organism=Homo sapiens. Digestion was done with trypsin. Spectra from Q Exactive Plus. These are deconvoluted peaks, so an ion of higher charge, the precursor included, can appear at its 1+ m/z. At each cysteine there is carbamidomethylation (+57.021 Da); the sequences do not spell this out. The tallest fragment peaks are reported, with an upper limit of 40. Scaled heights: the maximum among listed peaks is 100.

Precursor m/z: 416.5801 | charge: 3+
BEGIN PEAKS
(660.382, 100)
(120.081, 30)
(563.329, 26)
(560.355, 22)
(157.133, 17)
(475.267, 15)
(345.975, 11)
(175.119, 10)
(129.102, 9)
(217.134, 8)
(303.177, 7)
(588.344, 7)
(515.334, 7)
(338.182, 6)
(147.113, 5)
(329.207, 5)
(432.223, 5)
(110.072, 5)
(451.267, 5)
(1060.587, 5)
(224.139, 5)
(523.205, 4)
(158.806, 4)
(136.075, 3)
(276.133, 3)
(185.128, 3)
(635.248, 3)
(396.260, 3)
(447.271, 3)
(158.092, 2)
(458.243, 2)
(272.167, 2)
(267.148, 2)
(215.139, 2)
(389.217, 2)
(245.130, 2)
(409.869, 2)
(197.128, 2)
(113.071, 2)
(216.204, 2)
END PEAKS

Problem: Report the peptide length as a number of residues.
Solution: 10 residues in total.

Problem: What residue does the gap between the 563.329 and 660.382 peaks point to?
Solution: The interval measures 97.053 and matches proline (P), residue mass 97.053.

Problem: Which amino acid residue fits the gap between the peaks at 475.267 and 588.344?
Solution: The gap comes to 113.077. The residue that fits is leucine or isoleucine (L/I), residue mass 113.084.

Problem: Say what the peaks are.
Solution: 120.081 -> F immonium; 158.092 -> y1-NH3; 175.119 -> y1; 217.134 -> PF-CO internal; 245.130 -> PF internal; 276.133 -> QF internal; 303.177 -> y2; 389.217 -> QFL internal; 447.271 -> a4; 458.243 -> b4-NH3; 475.267 -> b4; 560.355 -> a5; 563.329 -> y4; 588.344 -> b5; 660.382 -> y5

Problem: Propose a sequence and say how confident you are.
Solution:
- AKQFLPFLQR [0.99]